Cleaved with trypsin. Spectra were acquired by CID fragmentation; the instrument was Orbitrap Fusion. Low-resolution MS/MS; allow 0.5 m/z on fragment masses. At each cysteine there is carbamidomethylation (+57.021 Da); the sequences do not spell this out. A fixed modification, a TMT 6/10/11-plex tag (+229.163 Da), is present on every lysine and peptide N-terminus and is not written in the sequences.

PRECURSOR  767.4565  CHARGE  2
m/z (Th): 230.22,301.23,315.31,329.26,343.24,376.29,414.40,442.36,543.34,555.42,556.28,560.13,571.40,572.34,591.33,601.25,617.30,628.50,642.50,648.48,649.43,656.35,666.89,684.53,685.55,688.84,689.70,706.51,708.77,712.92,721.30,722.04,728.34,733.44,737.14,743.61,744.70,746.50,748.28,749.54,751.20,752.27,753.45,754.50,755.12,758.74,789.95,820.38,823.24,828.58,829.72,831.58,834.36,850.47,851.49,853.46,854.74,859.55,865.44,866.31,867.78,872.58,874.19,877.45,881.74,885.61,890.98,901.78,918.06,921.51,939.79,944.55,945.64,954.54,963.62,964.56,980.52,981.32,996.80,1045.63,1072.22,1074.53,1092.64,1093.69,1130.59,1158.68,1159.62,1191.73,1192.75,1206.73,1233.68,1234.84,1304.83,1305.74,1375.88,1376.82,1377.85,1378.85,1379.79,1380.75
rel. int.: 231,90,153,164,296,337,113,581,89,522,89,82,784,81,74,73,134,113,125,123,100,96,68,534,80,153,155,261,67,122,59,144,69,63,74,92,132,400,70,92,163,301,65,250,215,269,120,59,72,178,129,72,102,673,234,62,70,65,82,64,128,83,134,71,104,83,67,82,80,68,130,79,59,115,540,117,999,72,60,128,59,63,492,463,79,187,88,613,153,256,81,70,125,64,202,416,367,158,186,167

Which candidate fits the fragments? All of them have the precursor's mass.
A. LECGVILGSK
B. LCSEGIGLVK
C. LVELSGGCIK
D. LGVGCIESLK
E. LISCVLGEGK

Which one? C, LVELSGGCIK. Matched b and y ions stand at 7 for A, 6 for B, 15 for C, 7 for D and 6 for E.

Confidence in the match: 0.99
Matched peaks: 376.29 -> y1 | 649.43 -> y3 | 706.51 -> y4 | 850.47 -> y6 | 963.62 -> y7 | 1092.64 -> y8 | 1191.73 -> y9 | 343.24 -> b1 | 442.36 -> b2 | 571.40 -> b3 | 684.53 -> b4 | 828.58 -> b6 | 885.61 -> b7 | 1045.63 -> b8 | 1158.68 -> b9 | 1074.53 -> y8-H2O | 315.31 -> a1 | 414.40 -> a2 | 543.34 -> a3 | 1130.59 -> a9 | 758.74 -> precursor-H2O++ | 572.34 -> b3 isotope | 685.55 -> b4 isotope | 851.49 -> y6 isotope | 964.56 -> y7 isotope | 1159.62 -> b9 isotope | 1192.75 -> y9 isotope